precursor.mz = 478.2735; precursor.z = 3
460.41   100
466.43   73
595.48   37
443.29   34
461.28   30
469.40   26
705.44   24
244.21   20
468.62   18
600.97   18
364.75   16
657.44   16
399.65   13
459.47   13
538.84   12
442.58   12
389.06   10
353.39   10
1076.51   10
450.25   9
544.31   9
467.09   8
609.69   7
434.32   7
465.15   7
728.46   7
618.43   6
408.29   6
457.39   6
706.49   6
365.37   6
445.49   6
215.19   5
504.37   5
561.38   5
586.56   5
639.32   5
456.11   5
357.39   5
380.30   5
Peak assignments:
b2	215.19
y2	244.21
y6^2	353.39
y3	357.39
b7^2	364.75
y7^2	389.06
b8^2	408.29
y8^2	445.49
y4	504.37
b10^2	538.84
b5	544.31
b11-18^2	586.56
b11^2	595.48
y11-18^2	600.97
y5	618.43
b6-18	639.32
b6	657.44
y6	705.44
y6 iso1	706.49
b7	728.46
b10	1076.51
Matches:
1. LTTLDLASNFIPK - 0.99
Modifications: none
Precursor mass error: +0.9 ppm
Intensity explained: 38%
Bonds covered: 8 of 12
Residues whose order the peaks leave open: L1-T2, T3-D5, P12-K13

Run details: Derived from Magallana gigas. The sample: material: gill mitochondria; extract: phosphoprotein-enriched mitochondrial proteins. Proteins were proteolysed with trypsin. Fragments were measured at unit resolution, so match them within 0.5 m/z.